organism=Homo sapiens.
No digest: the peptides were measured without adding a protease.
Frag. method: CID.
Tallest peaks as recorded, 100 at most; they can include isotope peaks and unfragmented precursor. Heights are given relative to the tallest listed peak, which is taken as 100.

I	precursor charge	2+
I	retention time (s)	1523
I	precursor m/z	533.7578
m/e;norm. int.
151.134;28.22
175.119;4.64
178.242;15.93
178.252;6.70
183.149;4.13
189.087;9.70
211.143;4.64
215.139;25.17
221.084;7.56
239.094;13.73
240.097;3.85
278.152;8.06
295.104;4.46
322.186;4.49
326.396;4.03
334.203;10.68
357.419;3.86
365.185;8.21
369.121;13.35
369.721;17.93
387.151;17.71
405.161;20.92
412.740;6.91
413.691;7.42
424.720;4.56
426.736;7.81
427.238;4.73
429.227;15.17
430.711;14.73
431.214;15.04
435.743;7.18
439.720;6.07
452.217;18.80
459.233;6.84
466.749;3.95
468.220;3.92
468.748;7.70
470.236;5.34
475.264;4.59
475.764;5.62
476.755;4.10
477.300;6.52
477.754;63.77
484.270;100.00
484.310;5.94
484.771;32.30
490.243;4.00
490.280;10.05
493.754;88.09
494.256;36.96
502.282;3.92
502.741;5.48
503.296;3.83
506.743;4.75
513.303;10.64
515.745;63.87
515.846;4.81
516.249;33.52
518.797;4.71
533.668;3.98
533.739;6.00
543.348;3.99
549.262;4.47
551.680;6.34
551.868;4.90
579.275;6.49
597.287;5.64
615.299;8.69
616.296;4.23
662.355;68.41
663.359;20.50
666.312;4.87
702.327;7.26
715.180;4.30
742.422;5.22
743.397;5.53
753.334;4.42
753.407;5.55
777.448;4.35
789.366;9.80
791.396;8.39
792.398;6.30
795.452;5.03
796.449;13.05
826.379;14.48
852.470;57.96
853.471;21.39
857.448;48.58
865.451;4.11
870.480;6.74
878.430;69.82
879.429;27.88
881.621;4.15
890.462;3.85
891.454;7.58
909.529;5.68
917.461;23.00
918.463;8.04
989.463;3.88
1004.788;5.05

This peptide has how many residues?
It has 10 residues.

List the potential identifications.
1. STSEPLSSKM (0.99)

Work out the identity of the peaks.
m/z 189.09: b2
m/z 278.15: y2
m/z 365.19: y3
m/z 387.15: b4-H2O
m/z 405.16: b4
m/z 430.71: y8-H2O^2+
m/z 431.21: y8-H2O^2+ iso1
m/z 439.72: y8^2+
m/z 452.22: y4
m/z 459.23: b9^2+
m/z 490.24: y9^2+
m/z 513.30: internal PLSSK
m/z 597.29: b6-H2O
m/z 615.30: b6
m/z 662.36: y6
m/z 663.36: y6 iso1
m/z 702.33: b7
m/z 789.37: b8
m/z 791.40: y7
m/z 792.40: y7 iso1
m/z 878.43: y8
m/z 879.43: y8 iso1
m/z 917.46: b9
m/z 918.46: b9 iso1

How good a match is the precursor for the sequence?
Expected m/z 533.7579; deviation -0.2 ppm.

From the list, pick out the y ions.
y2, y3, y4, y6, y7, y8 and y9.

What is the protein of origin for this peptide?
Leukosialin (SPN, P16150), residues 35 to 44.